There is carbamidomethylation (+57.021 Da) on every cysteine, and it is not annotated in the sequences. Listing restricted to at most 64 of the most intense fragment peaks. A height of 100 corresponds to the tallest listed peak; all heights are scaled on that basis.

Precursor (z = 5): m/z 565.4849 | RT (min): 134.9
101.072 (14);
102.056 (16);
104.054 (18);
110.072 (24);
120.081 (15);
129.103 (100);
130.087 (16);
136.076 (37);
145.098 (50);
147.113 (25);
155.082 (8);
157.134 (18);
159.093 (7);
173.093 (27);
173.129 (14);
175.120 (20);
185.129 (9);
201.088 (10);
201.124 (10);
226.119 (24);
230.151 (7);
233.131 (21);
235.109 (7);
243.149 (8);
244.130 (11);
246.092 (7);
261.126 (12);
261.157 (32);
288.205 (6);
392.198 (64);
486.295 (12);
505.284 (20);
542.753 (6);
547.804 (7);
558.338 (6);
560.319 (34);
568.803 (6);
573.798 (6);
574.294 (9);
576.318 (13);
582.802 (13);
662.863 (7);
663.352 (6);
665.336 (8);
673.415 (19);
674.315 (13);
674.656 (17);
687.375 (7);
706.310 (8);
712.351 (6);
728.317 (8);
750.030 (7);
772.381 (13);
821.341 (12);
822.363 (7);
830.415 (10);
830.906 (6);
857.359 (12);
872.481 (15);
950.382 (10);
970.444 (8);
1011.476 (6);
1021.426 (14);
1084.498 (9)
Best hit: TAENKLDTKYPYVCHAELNAIMNK 90%
Modifications: only the fixed ones; Chemical formula: C123H195N33O39S2; Monoisotopic mass: 2822.3731 Da; Mass error: +5.3 ppm; From protein: Deoxycytidylate deaminase (DCTD, P32321); Protein's organism: Homo sapiens; Residues the ladder does not order: T1-A2, E3-D7, T8-Y10, P11-E17, L18-N19
Fragment assignments:
101.072 (14) unknown;
102.056 (16) immonium E;
104.054 (18) immonium M;
110.072 (24) immonium H;
120.081 (15) unknown;
129.103 (100) y1-18;
130.087 (16) y1-17;
136.076 (37) immonium Y;
145.098 (50) a2;
147.113 (25) y1;
155.082 (8) b2-18;
157.134 (18) internal-AI-28;
159.093 (7) unknown;
173.093 (27) b2;
173.129 (14) unknown;
175.120 (20) unknown;
185.129 (9) internal-AI;
201.088 (10) internal-AE;
201.124 (10) unknown;
226.119 (24) unknown;
230.151 (7) internal-TK;
233.131 (21) internal-YP-28;
235.109 (7) unknown;
243.149 (8) y2-18;
244.130 (11) y2-17;
246.092 (7) internal-MN;
261.126 (12) internal-YP;
261.157 (32) y2;
288.205 (6) unknown;
392.198 (64) y3;
486.295 (12) unknown;
505.284 (20) y4;
542.753 (6) unknown;
547.804 (7) unknown;
558.338 (6) unknown;
560.319 (34) unknown;
568.803 (6) unknown;
573.798 (6) b10-18^2+;
574.294 (9) b10-17^2+;
576.318 (13) y5;
582.802 (13) b10^2+;
662.863 (7) unknown;
663.352 (6) unknown;
665.336 (8) unknown;
673.415 (19) unknown;
674.315 (13) b17^3+;
674.656 (17) b17^3+ iso1;
687.375 (7) unknown;
706.310 (8) unknown;
712.351 (6) unknown;
728.317 (8) internal-PYVCHA;
750.030 (7) b19^3+;
772.381 (13) b7;
821.341 (12) unknown;
822.363 (7) unknown;
830.415 (10) y14^2+;
830.906 (6) unknown;
857.359 (12) unknown;
872.481 (15) unknown;
950.382 (10) unknown;
970.444 (8) unknown;
1011.476 (6) unknown;
1021.426 (14) unknown;
1084.498 (9) unknown

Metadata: The sample originates from Homo sapiens. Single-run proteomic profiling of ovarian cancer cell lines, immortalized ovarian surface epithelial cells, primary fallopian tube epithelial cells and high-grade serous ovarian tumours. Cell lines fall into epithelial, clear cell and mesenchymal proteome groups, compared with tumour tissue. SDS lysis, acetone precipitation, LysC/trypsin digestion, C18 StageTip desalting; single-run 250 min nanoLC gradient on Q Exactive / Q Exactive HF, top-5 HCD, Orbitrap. Experimental condition: material: cell line; strain: OVCA433. Digested with trypsin. Frag. method: HCD.